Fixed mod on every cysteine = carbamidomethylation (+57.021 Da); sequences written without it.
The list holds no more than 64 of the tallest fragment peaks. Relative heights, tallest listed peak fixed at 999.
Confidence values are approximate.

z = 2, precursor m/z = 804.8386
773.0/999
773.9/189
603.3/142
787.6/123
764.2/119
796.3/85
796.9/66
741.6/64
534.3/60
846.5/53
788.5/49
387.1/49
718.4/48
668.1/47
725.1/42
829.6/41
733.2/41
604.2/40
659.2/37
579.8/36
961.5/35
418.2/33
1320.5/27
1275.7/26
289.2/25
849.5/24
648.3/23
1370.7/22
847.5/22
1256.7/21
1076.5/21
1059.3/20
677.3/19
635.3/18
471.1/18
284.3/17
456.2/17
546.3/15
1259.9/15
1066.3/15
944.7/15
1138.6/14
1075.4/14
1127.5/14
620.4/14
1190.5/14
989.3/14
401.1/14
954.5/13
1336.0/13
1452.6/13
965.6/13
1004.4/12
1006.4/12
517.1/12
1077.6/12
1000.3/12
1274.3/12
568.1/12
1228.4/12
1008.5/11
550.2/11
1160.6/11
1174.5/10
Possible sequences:
1. [Gln->pyro-Glu]-QFQM[Oxidation]NDQDGKENR, 99%
Matched intensity: 19%
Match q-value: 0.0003
From protein: Protein PRRC2B (PRRC2B, Q5JSZ5)
Species: Homo sapiens
Residues whose order the peaks leave open: Q1-Q3, N12-R13
Marked peaks:
289.2 y2+
418.2 y3+
546.3 y4+
603.3 y5+
718.4 y6+
846.5 y7+
961.5 y8+
387.1 b3+
534.3 b4+
648.3 b5+
1006.4 b8+
1320.5 b11+
604.2 y5+ 13C
847.5 y7+ 13C

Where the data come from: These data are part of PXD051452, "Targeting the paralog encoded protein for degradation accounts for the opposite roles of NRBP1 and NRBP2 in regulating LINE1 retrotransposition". The specimen is from Homo sapiens. The study asks how the paralogous pseudokinases NRBP1 and NRBP2 regulate LINE1 retrotransposition. Endogenous NRBP1/2 was immunoprecipitated from MCF-7 cells with an antibody recognising both proteins and compared with a normal rabbit IgG control, in three replicates, to define the interactome. The sample: strain: MCF-7; material: cells; extract: immunoprecipitate, in-gel trypsin digest. Digestion enzyme: trypsin. MS2 resolution: low (0.5 m/z tolerance).